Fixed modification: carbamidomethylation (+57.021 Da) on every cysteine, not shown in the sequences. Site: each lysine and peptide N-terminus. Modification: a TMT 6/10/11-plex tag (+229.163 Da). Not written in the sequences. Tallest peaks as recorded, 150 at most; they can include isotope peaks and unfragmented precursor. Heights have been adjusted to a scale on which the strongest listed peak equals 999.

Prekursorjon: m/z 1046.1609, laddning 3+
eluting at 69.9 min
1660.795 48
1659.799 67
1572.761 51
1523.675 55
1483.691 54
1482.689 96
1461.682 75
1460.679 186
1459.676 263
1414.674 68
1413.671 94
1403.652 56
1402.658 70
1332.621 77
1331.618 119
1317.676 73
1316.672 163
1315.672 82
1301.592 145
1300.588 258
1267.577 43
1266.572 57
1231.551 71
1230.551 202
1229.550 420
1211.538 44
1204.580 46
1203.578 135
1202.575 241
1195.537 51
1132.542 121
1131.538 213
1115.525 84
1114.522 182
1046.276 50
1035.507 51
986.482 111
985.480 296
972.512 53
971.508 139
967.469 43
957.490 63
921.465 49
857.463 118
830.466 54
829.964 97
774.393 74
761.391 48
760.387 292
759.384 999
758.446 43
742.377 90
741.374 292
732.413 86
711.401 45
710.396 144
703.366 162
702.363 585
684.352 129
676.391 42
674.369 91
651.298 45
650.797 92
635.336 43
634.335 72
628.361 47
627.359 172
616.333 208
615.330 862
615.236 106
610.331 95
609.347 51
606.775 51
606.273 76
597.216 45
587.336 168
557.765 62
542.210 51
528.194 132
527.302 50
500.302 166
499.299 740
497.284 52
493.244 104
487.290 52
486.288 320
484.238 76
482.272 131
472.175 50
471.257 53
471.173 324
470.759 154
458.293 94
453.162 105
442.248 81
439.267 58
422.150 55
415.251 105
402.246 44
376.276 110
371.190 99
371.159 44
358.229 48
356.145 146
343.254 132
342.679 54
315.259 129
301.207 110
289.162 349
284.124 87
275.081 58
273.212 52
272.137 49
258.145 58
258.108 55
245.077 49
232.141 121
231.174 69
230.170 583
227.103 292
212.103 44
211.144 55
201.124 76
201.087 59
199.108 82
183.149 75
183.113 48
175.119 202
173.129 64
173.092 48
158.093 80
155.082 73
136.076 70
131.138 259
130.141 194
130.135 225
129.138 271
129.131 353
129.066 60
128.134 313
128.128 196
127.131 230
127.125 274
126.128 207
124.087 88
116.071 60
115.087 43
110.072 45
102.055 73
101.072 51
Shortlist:
1) AGGAESGPEEDALSLGAEACNFM[Oxidation]QPLGGR 99%
Elemental formula: C127[13C]4H207N36[15N]O48S2
Cleavages seen: 24 of 28
Organism: Mus musculus
Observed mass: 3135.461 Da
Fragment annotation: 175.119 [y(1) +R]; 232.141 [y(2) +G]; 289.162 [y(3) +G]; 402.246 [y(4) +L]; 499.299 [y(5) +P]; 627.359 [y(6) +Q]; 774.393 [y(7) +M[Oxidation]]; 921.465 [y(8) +F]; 1035.507 [y(9) +N]; 1195.537 [y(10) +C]; 1266.572 [y(11) +A]; 1523.675 [y(14) +GAE]; 301.207 [b(1) +A]; 358.229 [b(2) +G]; 415.251 [b(3) +G]; 486.288 [b(4) +A]; 615.330 [b(5) +E]; 702.363 [b(6) +S]; 759.384 [b(7) +G]; 985.480 [b(9) +PE]; 1114.522 [b(10) +E]; 1229.550 [b(11) +D]; 1300.588 [b(12) +A]; 1413.671 [b(13) +L]; 158.093 [y(1)-NH3]; 272.137 [y(3)-NH3]; 482.272 [y(5)-NH3]; 610.331 [y(6)-NH3]; 710.396 [y(7)-CH4SO]; 857.463 [y(8)-CH4SO]; 971.508 [y(9)-CH4SO]; 1131.538 [y(10)-CH4SO]; 1202.575 [y(11)-CH4SO]; 1331.618 [y(12)-CH4SO]; 1402.658 [y(13)-CH4SO]; 1459.676 [y(14)-CH4SO]; 1572.761 [y(15)-CH4SO]; 1659.799 [y(16)-CH4SO]; 684.352 [b(6)-H2O]; 741.374 [b(7)-H2O]; 967.469 [b(9)-H2O]; 1211.538 [b(11)-H2O]; 1482.689 [b(14)-H2O]; 273.212 [a(1)]; 458.293 [a(4)]; 587.336 [a(5)]; 674.369 [a(6)]; 957.490 [a(9)]; 129.066 [internal GA]; 155.082 [internal GP]; 173.092 [internal AE-CO]; 173.129 [internal LS-CO]; 183.113 [internal LS-H2O]; 183.149 [internal PL-CO]; 199.108 [internal PE-CO]; 201.087 [internal AE]; 201.124 [internal LS]; 211.144 [internal PL]; 227.103 [internal PE]; 245.077 [internal ED]; 258.108 [internal GAE]; 258.145 [internal SLG]; 275.081 [internal CN]; 284.124 [internal GPE]; 356.145 [internal PEE]; 371.159 [internal ESGP]; 371.190 [internal LGAE]; 422.150 [internal CNF]; 471.173 [internal PEED]; 542.210 [internal PEEDA]; 101.072 [Imm-Q]; 102.055 [Imm-E]; 230.170 [cleaved tag]; 126.128 [reporter]; 127.125 [reporter]; 127.131 [reporter]; 128.128 [reporter]; 128.134 [reporter]; 129.131 [reporter]; 129.138 [reporter]; 130.135 [reporter]; 130.141 [reporter]; 131.138 [reporter]; 231.174 [cleaved tag isotope]; 472.175 [internal PEED isotope]; 487.290 [b(4) isotope]; 500.302 [y(5) isotope]; 616.333 [b(5) isotope]; 628.361 [y(6) isotope]; 703.366 [b(6) isotope]; 711.401 [y(7)-CH4SO isotope]; 742.377 [b(7)-H2O isotope]; 760.387 [b(7) isotope]; 761.391 [b(7) 2nd isotope]; 972.512 [y(9)-CH4SO isotope]; 986.482 [b(9) isotope]; 1115.525 [b(10) isotope]; 1132.542 [y(10)-CH4SO isotope]; 1203.578 [y(11)-CH4SO isotope]; 1204.580 [y(11)-CH4SO 2nd isotope]; 1230.551 [b(11) isotope]; 1231.551 [b(11) 2nd isotope]; 1267.577 [y(11) isotope]; 1301.592 [b(12) isotope]; 1332.621 [y(12)-CH4SO isotope]; 1403.652 [y(13)-CH4SO isotope]; 1414.674 [b(13) isotope]; 1460.679 [y(14)-CH4SO isotope]; 1461.682 [y(14)-CH4SO 2nd isotope]; 1483.691 [b(14)-H2O isotope]; 1660.795 [y(16)-CH4SO isotope]

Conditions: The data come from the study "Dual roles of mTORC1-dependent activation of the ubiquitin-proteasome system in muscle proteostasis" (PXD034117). The sample under study is from Mus musculus. The sample: material: skeletal muscle. Digestion: trypsin. Acquisition was done on Q Exactive HF.